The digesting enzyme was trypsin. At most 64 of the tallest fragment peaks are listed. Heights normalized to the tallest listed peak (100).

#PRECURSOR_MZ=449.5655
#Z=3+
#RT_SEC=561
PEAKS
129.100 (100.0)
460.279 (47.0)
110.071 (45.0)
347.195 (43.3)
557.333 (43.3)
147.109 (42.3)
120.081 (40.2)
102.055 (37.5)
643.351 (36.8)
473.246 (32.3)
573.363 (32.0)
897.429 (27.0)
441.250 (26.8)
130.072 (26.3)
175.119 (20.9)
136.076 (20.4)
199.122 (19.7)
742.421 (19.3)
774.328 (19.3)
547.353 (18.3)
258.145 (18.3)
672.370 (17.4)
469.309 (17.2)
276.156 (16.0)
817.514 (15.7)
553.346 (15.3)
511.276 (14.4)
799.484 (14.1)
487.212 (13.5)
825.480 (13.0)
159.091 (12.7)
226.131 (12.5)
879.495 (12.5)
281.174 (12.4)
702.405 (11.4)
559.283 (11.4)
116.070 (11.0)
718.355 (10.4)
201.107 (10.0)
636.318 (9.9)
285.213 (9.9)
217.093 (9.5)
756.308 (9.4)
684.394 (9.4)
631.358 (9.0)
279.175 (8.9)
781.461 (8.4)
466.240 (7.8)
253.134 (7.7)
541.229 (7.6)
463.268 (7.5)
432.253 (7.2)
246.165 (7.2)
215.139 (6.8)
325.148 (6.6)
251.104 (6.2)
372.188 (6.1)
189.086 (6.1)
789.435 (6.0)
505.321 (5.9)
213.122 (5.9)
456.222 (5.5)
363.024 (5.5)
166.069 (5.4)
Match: NKEDASELLAEK
Est. probability: 99%
Mods: none; Molecular formula: C56H95N15O23; Theoretical neutral mass: 1345.6725 Da; Mass error: +1.6 ppm; Matched intensity: 23%; Bond coverage: 8 of 11; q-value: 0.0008
Peaks accounted for: 460.279 y4+, 347.195 y3+, 102.055 immonium E, 573.363 y5+, 774.328 b7+, 258.145 y2-H2O+, 276.156 y2+, 487.212 b4+, 702.405 y6+, 684.394 y6-H2O+, 541.229 b5-NH3+, 372.188 b3+, 789.435 y7+